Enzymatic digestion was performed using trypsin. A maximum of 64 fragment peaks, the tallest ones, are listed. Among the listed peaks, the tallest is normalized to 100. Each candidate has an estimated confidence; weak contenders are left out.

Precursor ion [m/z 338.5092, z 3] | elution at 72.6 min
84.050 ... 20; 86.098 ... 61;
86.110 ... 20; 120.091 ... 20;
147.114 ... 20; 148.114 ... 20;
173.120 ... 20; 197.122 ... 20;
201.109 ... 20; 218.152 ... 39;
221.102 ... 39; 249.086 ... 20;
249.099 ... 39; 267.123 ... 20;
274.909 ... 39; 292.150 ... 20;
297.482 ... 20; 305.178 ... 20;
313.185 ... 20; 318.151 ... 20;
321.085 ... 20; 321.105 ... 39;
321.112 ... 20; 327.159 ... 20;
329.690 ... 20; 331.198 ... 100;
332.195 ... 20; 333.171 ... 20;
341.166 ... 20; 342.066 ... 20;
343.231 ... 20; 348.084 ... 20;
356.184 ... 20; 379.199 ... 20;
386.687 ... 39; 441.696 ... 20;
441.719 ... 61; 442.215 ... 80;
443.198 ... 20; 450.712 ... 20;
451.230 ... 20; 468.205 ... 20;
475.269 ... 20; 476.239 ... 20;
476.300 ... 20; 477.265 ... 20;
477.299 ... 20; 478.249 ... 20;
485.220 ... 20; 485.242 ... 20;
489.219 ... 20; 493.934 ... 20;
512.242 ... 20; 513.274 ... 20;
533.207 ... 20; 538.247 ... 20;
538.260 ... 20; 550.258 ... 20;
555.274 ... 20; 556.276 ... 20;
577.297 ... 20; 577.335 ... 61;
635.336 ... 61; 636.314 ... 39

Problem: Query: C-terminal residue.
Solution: Lysine [K].

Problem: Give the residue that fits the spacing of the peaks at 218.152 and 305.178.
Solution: The peaks are 87.026 apart, matching serine (S) with residue mass 87.032.

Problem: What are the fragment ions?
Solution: 86.10 imm. L/I; 147.11 y1+; 218.15 y2+; 305.18 y3+; 318.15 y6++; 379.20 b3+; 386.69 y7++; 441.72 y8-H2O++; 442.22 y8-NH3++; 450.71 y8++; 475.27 y5+; 635.34 y6+

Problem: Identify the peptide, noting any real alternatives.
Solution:
#1 IQHC(cam)GLSAK | high

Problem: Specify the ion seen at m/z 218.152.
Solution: m/z 218.152 represents y2+, namely the last 2 residues (AK), charge 1+.

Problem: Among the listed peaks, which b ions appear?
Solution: b3.